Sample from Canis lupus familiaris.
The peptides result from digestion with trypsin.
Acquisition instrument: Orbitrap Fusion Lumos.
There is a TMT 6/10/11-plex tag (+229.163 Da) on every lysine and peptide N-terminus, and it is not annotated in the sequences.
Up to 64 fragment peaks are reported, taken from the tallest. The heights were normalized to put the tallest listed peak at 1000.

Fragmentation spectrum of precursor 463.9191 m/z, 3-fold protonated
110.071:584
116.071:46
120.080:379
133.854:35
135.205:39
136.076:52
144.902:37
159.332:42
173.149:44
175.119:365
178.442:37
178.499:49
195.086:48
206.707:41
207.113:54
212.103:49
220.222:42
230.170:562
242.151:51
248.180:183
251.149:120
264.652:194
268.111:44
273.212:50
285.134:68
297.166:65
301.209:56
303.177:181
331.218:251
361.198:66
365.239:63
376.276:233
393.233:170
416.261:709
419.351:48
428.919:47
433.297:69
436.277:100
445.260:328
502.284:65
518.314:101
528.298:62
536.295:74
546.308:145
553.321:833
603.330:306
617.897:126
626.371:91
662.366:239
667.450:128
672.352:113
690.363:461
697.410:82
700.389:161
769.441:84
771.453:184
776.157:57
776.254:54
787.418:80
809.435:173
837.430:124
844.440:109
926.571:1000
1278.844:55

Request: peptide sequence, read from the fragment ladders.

The neutral mass calculated from the precursor m/z 463.9191 and charge 3+ is 1388.735 Da.

y series, read from the C-terminus, starting from water plus a proton (19.018):
y1 175.119: +156.101 = R
y2 303.177: +128.058 = Q
y3 416.261: +113.084 = L/I
y4 553.321: +137.060 = H
y5 700.389: +147.068 = F
y6 787.418: +87.029 = S
y7 844.440: +57.022 = G
Last y -> MH+ (whole peptide): 545.30 = a gap, not read here

b ions: N-terminus first, starting mass one proton (1.007):
b1 331.218: +330.211 = T with the terminal +229.16
b2 445.260: +114.042 = N
b3 546.308: +101.048 = T
b4 603.330: +57.022 = G
b5 690.363: +87.033 = S
b6 837.430: +147.067 = F

The matching sequence is TNTGSFHIQR, which has a calculated mass of 1388.736 Da. Caveat: nothing in these steps tells L from I.

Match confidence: very strong, 99%
Peak identities: 175.119 y1 | 303.177 y2 | 416.261 y3 | 553.321 y4 | 700.389 y5 | 787.418 y6 | 844.440 y7 | 331.218 b1 | 445.260 b2 | 546.308 b3 | 603.330 b4 | 690.363 b5 | 837.430 b6 | 536.295 y4-NH3 | 528.298 b3-H2O | 672.352 b5-H2O | 518.314 a3 | 662.366 a5 | 809.435 a6 | 242.151 internal IQ | 251.149 internal HI | 285.134 internal FH | 110.071 immonium H | 120.080 immonium F | 230.170 whole tag